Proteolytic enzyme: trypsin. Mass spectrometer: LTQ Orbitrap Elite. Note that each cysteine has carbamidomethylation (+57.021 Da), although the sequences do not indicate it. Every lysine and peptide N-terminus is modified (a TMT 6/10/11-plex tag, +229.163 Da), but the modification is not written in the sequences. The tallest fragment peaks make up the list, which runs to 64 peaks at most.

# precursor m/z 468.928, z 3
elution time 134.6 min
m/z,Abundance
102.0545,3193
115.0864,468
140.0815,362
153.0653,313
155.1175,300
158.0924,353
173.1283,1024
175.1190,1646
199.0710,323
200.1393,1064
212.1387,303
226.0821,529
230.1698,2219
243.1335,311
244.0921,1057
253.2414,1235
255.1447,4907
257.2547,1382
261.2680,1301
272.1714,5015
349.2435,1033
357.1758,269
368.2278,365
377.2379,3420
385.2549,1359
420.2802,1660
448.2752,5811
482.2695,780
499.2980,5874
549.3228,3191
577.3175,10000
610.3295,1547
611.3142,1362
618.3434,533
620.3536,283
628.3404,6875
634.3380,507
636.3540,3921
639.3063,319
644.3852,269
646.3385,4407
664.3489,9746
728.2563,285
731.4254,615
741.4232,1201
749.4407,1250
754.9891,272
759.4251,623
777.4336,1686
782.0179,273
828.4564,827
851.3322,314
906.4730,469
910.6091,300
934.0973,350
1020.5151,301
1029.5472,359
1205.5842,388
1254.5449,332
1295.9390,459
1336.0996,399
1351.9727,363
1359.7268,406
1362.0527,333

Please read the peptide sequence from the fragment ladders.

The precursor m/z of 468.928 at charge 3+ translates to a neutral mass of 1403.762 Da.

Beginning at water plus a proton (19.018), read the y ions from the C-terminus:
y1 175.1190: +156.1012 = R
y2 272.1714: +97.0524 = P
y3 385.2549: +113.0835 = L/I
y4 499.2980: +114.0431 = N
y5 628.3404: +129.0424 = E
y6 741.4232: +113.0828 = L/I
y7 828.4564: +87.0332 = S
The last y ion falls 576.31 short of MH+, which corresponds to a gap, left open

b series, reading in from the N-terminus, initial value a proton (1.007):
b1 377.2379: +376.2306 = F with the terminal +229.16
b2 448.2752: +71.0373 = A
b3 577.3175: +129.0423 = E
b4 664.3489: +87.0314 = S
b5 777.4336: +113.0847 = L/I
b6 906.4730: +129.0394 = E
b7 1020.5151: +114.0421 = N
What is left from the last b ion to MH+ less water: 366.24 = a gap, left open

Match = FAESLENLPR, mass (calc.) = 1403.761 Da. The masses do not tell L from I, so that choice is not read from the ladders.

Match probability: 99%
Interpreted peaks: {"102.0545": "imm E", "158.0924": "y1-NH3", "175.1190": "y1", "226.0821": "internal EN-H2O", "230.1698": "cleaved tag", "243.1335": "internal LE", "244.0921": "internal EN", "255.1447": "y2-NH3", "272.1714": "y2", "349.2435": "a1", "357.1758": "internal LEN", "368.2278": "y3-NH3", "377.2379": "b1", "385.2549": "y3", "420.2802": "a2", "448.2752": "b2", "482.2695": "y4-NH3", "499.2980": "y4", "549.3228": "a3", "577.3175": "b3", "610.3295": "y5-H2O", "611.3142": "y5-NH3", "628.3404": "y5", "636.3540": "a4", "646.3385": "b4-H2O", "664.3489": "b4", "741.4232": "y6", "749.4407": "a5", "759.4251": "b5-H2O", "777.4336": "b5", "828.4564": "y7", "906.4730": "b6", "1020.5151": "b7"}